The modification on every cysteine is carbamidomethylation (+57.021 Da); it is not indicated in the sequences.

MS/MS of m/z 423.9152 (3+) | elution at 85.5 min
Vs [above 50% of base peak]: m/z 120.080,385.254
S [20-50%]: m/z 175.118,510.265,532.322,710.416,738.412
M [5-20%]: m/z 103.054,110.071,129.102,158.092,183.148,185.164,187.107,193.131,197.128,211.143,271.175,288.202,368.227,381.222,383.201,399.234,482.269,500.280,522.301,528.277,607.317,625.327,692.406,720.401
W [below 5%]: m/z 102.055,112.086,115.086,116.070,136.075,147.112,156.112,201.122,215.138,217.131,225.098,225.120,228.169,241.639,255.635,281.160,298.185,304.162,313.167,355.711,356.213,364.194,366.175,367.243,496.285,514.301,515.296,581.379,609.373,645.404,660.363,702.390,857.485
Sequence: ELREPLFPLR [very strong, 99%]
Calculated mass: 1268.7241 Da
Backbone bonds with an ion: 8 of 9
Protein: SRGAP (MEDL_34433, A0A8S3SLG4)
Position in protein: 170-179
Identified fragments:
- a1, 102.055
- Imm-R-NH3, 112.086
- Imm-F, 120.080
- y1-NH3, 158.092
- y1, 175.118
- internal PL-CO, 183.148
- y3 2+, 193.131
- internal PL, 211.143
- a2, 215.138
- b2-H2O, 225.120
- b4-H2O 2+, 255.635
- y2-NH3, 271.175
- y2, 288.202
- b5-H2O 2+, 304.162
- b5 2+, 313.167
- y3-H2O, 367.243
- y3-NH3, 368.227
- b3-H2O, 381.222
- internal REP, 383.201
- y3, 385.254
- b3, 399.234
- internal LREP, 496.285
- a4, 500.280
- b4-H2O, 510.265
- y8 2+, 514.301
- y4-NH3, 515.296
- b4, 528.277
- y4, 532.322
- b5-H2O, 607.317
- b5, 625.327
- y5, 645.404
- a6, 710.416
- b6-H2O, 720.401
- b6, 738.412

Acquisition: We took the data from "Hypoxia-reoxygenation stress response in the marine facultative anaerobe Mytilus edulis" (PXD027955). This one is from Mytilus edulis. Sample details: material: digestive gland mitochondria; extract: phosphoprotein enrichment; treatment: normoxic control. The digestion used trypsin. Instrument for these spectra: Q Exactive.